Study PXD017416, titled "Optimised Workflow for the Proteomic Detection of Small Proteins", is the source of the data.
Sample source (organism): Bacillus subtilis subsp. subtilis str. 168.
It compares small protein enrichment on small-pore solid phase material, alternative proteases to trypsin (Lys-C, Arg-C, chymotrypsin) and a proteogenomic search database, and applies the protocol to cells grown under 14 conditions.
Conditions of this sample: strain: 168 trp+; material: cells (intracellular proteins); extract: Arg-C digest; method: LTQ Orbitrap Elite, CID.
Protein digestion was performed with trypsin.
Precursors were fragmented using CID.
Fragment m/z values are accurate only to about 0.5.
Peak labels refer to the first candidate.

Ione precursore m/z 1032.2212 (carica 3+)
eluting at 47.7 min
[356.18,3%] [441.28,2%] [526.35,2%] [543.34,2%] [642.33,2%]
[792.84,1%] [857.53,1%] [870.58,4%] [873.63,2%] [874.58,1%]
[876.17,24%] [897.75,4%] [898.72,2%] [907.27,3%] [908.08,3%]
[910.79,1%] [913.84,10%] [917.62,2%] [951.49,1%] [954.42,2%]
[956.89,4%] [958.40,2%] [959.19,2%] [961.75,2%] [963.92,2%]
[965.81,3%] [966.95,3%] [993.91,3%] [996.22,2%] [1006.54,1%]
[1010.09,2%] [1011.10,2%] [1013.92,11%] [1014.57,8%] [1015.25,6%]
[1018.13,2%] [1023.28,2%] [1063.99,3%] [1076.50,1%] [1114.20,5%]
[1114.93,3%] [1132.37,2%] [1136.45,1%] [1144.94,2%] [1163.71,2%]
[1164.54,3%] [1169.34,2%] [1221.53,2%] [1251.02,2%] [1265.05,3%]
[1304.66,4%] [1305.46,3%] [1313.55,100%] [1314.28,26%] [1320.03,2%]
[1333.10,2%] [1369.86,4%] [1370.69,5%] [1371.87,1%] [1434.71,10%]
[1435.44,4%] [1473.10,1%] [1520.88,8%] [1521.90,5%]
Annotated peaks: 1014.57: y19++; 1063.99: y20++; 1114.93: y21++; 1265.05: y24++; 1313.55: y25++; 876.17: y25+++; 913.84: y26+++; 1434.71: y27++; 956.89: y27+++; 356.18: b3; 1304.66: y25-H2O++
Possible sequences:
- LLEIPSDVTVTLNDNN(+0.98)TVAVKGPKGELTR	35%
- LLEIPSDVTVTLNDN(+0.98)NTVAVKGPKGELTR	30%
- LLEIPSDVTVTLN(+0.98)DNNTVAVKGPKGELTR	10%
The peaks do not settle the modification site.
Observed mass: 3093.642 Da